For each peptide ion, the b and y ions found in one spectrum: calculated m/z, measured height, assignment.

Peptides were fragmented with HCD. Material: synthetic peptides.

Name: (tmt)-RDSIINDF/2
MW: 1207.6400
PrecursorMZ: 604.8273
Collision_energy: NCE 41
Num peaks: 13
166.086 86 y1
281.113 30 y2
351.211 63 b4 2+
386.271 29 b1
407.753 45 b5 2+
464.774 64 b6 2+
501.298 37 b2
522.288 57 b7 2+
588.330 87 b3
701.414 100 b4
814.498 37 b5
928.541 23 b6
1043.568 16 b7

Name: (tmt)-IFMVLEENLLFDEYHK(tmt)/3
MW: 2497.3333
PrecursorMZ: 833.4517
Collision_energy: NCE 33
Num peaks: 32
257.171 25 y2 2+
338.703 11 y3 2+
343.254 15 b1
376.276 59 y1
403.224 6 y4 2+
460.737 11 y5 2+
490.323 12 b2
513.335 63 y2
534.272 16 y6 2+
590.814 9 y7 2+
621.363 33 b3
647.356 3 y8 2+
676.398 33 y3
704.377 2 y9 2+
720.432 83 b4
768.898 1 y10 2+
805.441 27 y4
833.516 100 b5
889.962 1 y12 2+
920.468 41 y5
962.558 49 b6
1067.536 64 y6
1078.550 2 y15 2+
1091.601 33 b7
1180.620 28 y7
1205.644 49 b8
1293.704 5 y8
1318.728 18 b9
1407.747 3 y9
1431.812 5 b10
1665.832 1 y11
1693.907 2 b12

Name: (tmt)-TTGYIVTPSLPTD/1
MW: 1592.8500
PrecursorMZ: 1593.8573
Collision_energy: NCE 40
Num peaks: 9
235.092 3 y2
331.218 18 b1
332.145 9 y3
432.266 13 b2
489.287 50 b3
652.350 100 b4
765.434 40 b5
864.503 14 b6
965.551 4 b7